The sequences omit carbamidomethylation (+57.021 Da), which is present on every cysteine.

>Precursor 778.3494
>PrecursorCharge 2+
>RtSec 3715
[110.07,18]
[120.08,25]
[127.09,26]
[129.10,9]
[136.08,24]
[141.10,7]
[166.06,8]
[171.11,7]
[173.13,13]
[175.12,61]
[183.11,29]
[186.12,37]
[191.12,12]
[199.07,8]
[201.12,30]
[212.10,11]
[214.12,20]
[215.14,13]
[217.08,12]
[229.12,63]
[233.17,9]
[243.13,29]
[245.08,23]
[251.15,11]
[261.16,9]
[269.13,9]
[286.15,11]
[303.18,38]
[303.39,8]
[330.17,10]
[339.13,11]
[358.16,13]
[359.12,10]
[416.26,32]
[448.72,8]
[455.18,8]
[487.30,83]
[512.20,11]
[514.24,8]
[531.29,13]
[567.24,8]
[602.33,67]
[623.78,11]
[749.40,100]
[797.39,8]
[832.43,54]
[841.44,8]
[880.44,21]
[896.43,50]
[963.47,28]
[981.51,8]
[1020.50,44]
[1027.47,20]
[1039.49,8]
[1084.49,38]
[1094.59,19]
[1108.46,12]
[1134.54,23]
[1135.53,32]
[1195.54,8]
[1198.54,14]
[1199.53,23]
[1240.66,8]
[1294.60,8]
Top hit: LDENGMM(ox)FDALQR (0.80) / LDENGM(ox)MFDALQR (0.15)
The site of the modification is ambiguous.
Measured neutral mass: 1554.684 Da
Interpreted peaks (top candidate): immonium F (120.08), y1 (175.12), a2 (201.12), internal DE-CO (217.08), b2 (229.12), internal DE (245.08), y2-NH3 (286.15), y2 (303.18), a3 (330.17), b3 (358.16), internal DEN (359.12), y3 (416.26), y7++ (448.72), b4-NH3 (455.18), y4 (487.30), b5-NH3 (512.20), y8++ (514.24), y5 (602.33), y6 (749.40), y7-CH4SO (832.43), y7 (896.43), y8-CH4SO (963.47), y9-CH4SO (1020.50), y8 (1027.47), y9 (1084.49), y10-CH4SO (1134.54), y10 (1198.54)

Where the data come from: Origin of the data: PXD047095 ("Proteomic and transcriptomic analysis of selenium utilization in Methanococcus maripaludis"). Sample: Methanococcus maripaludis. Proteolysis: trypsin. Measured on Q Exactive (HCD).